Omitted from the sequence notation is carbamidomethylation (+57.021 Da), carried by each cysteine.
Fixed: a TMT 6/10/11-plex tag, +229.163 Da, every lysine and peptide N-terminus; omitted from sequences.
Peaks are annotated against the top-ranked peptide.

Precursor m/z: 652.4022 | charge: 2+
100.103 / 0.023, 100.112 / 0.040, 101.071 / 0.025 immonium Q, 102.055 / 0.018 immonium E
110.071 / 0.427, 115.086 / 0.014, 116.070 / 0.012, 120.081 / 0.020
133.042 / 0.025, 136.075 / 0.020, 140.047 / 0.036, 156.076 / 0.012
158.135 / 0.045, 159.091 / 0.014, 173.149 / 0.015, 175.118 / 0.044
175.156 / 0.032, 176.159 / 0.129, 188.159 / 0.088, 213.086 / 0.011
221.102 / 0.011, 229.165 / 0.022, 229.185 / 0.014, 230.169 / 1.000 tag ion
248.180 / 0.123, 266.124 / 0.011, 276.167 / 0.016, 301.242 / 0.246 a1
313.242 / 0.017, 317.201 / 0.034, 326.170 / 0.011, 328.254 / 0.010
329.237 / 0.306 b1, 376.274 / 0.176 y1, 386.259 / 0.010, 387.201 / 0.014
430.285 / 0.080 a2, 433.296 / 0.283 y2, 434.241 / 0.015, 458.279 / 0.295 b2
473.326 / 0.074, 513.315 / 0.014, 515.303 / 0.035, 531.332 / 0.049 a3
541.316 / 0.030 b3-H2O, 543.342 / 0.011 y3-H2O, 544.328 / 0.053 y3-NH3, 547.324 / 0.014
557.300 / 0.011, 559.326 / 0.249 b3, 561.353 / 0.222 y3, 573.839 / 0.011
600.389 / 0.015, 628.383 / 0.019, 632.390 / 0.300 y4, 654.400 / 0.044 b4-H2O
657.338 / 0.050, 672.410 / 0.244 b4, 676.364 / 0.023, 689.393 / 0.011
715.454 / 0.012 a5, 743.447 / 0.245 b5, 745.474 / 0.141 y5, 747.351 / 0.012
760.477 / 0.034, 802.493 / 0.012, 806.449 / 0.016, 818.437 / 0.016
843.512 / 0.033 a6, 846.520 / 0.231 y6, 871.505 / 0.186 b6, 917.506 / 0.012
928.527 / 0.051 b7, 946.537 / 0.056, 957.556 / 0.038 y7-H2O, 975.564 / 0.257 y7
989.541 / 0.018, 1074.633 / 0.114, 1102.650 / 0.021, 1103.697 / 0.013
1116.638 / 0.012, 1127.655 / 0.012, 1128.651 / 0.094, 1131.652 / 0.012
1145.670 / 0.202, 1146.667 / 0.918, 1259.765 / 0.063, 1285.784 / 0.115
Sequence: VETLAQGK (confidence 99%)
Modified residues: only the fixed ones | Intensity explained: 59% | Bonds covered: 7 of 7 | Taxon: Nematostella vectensis | Precursor neutral mass: 1302.790 Da | Residues the ladder does not order: none

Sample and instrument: The origin of the sample is Nematostella vectensis. Sample details: material: decellularized mesoglea (extracellular matrix). Digestion: trypsin. Acquisition instrument: Q Exactive.